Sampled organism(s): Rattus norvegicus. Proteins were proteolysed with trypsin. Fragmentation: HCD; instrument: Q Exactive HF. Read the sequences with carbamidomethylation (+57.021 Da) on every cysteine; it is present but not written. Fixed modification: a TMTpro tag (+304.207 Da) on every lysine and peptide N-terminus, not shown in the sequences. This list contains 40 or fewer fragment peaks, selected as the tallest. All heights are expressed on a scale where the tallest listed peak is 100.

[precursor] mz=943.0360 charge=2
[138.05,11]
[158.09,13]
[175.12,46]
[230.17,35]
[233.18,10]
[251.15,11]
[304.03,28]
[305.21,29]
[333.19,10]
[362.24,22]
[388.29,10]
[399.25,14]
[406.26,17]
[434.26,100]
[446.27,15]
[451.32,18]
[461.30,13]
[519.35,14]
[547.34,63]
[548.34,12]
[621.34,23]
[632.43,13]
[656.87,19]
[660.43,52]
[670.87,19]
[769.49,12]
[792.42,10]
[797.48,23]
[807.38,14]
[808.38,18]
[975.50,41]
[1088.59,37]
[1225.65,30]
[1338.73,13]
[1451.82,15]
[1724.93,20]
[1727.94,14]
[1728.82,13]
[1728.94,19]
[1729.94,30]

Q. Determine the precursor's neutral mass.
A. Using (m/z − 1.00728) × 2, the mass is 1884.057 Da.

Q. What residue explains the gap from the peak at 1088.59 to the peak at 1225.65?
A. The gap amounts to 137.06; the matching residue is histidine (H) at residue mass 137.06.

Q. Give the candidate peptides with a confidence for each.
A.
  ELLHLGCNVVIASR, very high, 99%

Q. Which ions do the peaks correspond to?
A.
mz,ion
158.09,y1-NH3+
175.12,y1+
251.15,int(LH)
305.21,cleaved tag
333.19,y3+
406.26,a1+
434.26,b1+
446.27,y4+
519.35,a2+
547.34,b2+
621.34,b8++
632.43,a3+
660.43,b3+
670.87,b9++
769.49,a4+
797.48,b4+
975.50,y9+
1088.59,y10+
1225.65,y11+
1338.73,y12+
1451.82,y13+

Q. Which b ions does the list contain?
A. b1, b2, b3, b4, b8 and b9.

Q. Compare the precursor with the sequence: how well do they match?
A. A theoretical m/z of 943.0361 puts the error at -0.1 ppm.

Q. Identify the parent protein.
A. Peroxisomal trans-2-enoyl-CoA reductase (Pecr, Q9WVK3), residues 37 to 50.

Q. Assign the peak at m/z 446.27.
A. m/z 446.27 = y4+; the last 4 residues (IASR), charge 1+.